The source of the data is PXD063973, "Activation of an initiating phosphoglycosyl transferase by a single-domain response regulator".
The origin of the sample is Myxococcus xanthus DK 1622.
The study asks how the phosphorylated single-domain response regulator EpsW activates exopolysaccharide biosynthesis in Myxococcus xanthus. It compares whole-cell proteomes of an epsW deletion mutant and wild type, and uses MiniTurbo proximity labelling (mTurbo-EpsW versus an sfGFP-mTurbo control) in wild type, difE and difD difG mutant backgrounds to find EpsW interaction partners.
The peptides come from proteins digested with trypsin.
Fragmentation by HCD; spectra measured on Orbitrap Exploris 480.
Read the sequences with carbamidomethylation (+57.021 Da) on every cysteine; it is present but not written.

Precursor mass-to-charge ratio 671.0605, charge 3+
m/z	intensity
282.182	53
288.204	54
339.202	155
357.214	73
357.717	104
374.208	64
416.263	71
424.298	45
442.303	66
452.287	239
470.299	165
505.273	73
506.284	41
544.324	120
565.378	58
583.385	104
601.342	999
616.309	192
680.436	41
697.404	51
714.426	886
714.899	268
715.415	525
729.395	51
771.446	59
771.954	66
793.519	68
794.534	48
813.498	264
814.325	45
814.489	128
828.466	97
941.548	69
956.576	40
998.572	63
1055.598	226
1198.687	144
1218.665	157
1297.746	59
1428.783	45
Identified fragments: y2 +LR = 288.204; y3 +Q = 416.263; y4 +Q = 544.324; y5 +G = 601.342; y6 +I = 714.426; y6²⁺ = 357.717; y7 +V = 813.498; y8 +Q = 941.548; y9 +G = 998.572; y10 +G = 1055.598; y11 +Y = 1218.665; y13 +PL = 1428.783; y13²⁺ = 714.899; y14²⁺ +L = 771.446; b5 = 470.299; b6 +L = 583.385; b7 +P = 680.436; b8 +L = 793.519; b9 +Y = 956.576; b12 +GGQ = 1198.687; b13 +V = 1297.746; y6-NH3 = 697.404; b5-H2O = 452.287; b6-H2O = 565.378; a5 = 442.303; int. GISV = 357.214; int. PLY = 374.208; int. PLYGGQ = 616.309; y14²⁺+i = 771.954
Top candidate: LGISVLPLYGGQVIGQQLR (confidence 99%)
Formula: C92H155N25O25
Calculated monoisotopic mass: 2010.1626 Da
Precursor error: -1.5 ppm
Bond coverage: 13 of 18
Protein: DEAD-box ATP-dependent RNA helicase RhpA (deaD, Q1D5I0)
Location: 142-160
Protein's organism: Myxococcus xanthus
Observed mass: 2010.160 Da
Order not fixed by the main ion series: L1-V5, L18-R19